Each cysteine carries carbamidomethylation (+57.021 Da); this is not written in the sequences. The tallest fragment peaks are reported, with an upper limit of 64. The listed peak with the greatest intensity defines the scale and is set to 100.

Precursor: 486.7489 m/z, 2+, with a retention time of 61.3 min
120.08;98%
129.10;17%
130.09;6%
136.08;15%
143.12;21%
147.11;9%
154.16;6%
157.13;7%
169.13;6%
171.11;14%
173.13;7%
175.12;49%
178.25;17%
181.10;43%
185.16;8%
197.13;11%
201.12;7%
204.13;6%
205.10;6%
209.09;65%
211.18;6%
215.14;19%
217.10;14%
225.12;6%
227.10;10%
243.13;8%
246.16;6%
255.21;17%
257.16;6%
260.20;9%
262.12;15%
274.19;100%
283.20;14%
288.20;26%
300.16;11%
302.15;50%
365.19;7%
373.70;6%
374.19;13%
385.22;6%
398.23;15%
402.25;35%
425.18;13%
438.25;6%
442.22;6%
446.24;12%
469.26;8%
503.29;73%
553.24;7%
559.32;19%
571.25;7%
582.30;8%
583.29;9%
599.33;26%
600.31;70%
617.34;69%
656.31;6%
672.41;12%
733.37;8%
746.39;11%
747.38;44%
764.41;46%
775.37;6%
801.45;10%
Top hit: (pyro)-QPFNTNLR
Posterior probability: 99%
Chemical formula: C43H65N13O13; Monoisotopic mass: 971.4825 Da; Precursor mass error: +0.8 ppm; Intensity explained: 55%; Precursor neutral mass: 971.483 Da; Order not fixed by the main ion series: Q1-P2
Peak assignments:
175.12 y1
288.20 y2
402.25 y3
503.29 y4
617.34 y5
764.41 y6
209.09 b2
571.25 b5
385.22 y3-NH3
599.33 y5-H2O
600.31 y5-NH3
746.39 y6-H2O
747.38 y6-NH3
373.70 y6-H2O 2+
374.19 y6-NH3 2+
553.24 b5-H2O
181.10 a2
262.12 int. FN
120.08 Imm-F

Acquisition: The sample under study is from Moorella thermoacetica ATCC 39073. Recorded for this sample: strain: ATCC 39073. Enzymatic digestion was performed using trypsin. Measured on Orbitrap Fusion Lumos (HCD).